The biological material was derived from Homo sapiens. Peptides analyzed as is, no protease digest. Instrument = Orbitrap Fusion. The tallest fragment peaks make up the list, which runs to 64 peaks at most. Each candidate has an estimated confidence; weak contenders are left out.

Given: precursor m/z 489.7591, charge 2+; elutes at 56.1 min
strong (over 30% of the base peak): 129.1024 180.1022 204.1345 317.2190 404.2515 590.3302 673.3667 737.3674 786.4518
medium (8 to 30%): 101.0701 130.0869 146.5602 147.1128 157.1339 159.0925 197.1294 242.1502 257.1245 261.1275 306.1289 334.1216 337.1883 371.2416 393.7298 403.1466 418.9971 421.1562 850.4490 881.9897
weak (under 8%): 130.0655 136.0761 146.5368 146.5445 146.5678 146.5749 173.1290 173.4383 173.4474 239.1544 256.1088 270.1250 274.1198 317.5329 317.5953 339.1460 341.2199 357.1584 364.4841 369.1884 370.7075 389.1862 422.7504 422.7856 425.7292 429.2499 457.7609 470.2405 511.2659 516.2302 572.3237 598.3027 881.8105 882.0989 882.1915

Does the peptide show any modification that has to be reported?
Yes: oxidation on M4.

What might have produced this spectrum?
GALM(ox)WSLGK
P(correct): 0.99

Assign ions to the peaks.
y5+ at 590.3302; y6-CH4SO+ at 673.3667; y6+ at 737.3674; y4+ at 404.2515; y2+ at 204.1345; y3+ at 317.2190; y1-H2O+ at 129.1024; y7-CH4SO+ at 786.4518; a2+ at 101.0701; b3+ at 242.1502; int(M(ox)W) at 334.1216; y1+ at 147.1128; y7-CH4SO++ at 393.7298; int(M(ox)WS) at 421.1562; y6-CH4SO++ at 337.1883; y7+ at 850.4490; int(LM(ox)) at 261.1275; int(M(ox)WS-H2O) at 403.1466; int(M(ox)W-CO) at 306.1289; y1-NH3+ at 130.0869; Imm-W at 159.0925; int(WS) at 274.1198; y7++ at 425.7292; y5-H2O+ at 572.3237; b6-CH4SO+ at 598.3027; int(WS-H2O) at 256.1088; b4+ at 389.1862; y6++ at 369.1884; precursor-CH4SO++ at 457.7609; b5-CH4SO+ at 511.2659

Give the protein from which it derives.
EH domain-containing protein 3 (EHD3, Q9NZN3), residues 234 to 242 (shared; other genes: 2).